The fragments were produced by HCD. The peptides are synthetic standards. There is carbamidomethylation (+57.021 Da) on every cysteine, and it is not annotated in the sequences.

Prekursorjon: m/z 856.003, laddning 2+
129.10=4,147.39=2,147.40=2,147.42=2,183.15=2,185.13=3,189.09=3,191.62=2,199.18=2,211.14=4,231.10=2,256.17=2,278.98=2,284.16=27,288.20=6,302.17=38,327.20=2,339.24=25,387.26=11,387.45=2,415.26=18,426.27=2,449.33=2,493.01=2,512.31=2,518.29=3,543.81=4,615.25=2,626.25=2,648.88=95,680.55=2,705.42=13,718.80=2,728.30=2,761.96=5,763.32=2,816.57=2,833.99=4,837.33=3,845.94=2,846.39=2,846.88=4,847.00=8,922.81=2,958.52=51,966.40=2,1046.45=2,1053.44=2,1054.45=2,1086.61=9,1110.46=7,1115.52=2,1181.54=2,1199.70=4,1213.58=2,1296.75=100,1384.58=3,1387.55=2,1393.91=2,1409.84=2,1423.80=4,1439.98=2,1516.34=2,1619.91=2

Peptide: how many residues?
15 residues long.

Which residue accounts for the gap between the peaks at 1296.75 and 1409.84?
A residue mass of 113.08, that of leucine or isoleucine (L/I), matches the observed gap of 113.09.

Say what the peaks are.
m/z 288.20: y2 +LR
m/z 518.29: y4 +TE
m/z 958.52: y8
m/z 1086.61: y9 +K
m/z 543.81: y9++
m/z 1199.70: y10 +L
m/z 1296.75: y11 +P
m/z 648.88: y11++
m/z 1409.84: y12 +I
m/z 705.42: y12++
m/z 761.96: y13++ +L
m/z 189.09: b2 +TS
m/z 302.17: b3 +L
m/z 415.26: b4 +I
m/z 512.31: b5 +P
m/z 1423.80: b13
m/z 284.16: b3-H2O
m/z 387.26: a4
m/z 847.00: precursor-H2O++
m/z 183.15: internal IP-CO
m/z 211.14: internal IP
m/z 231.10: internal TE
m/z 339.24: internal PLK

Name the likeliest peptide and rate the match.
* TSLIPLKPLTETELR [almost certain]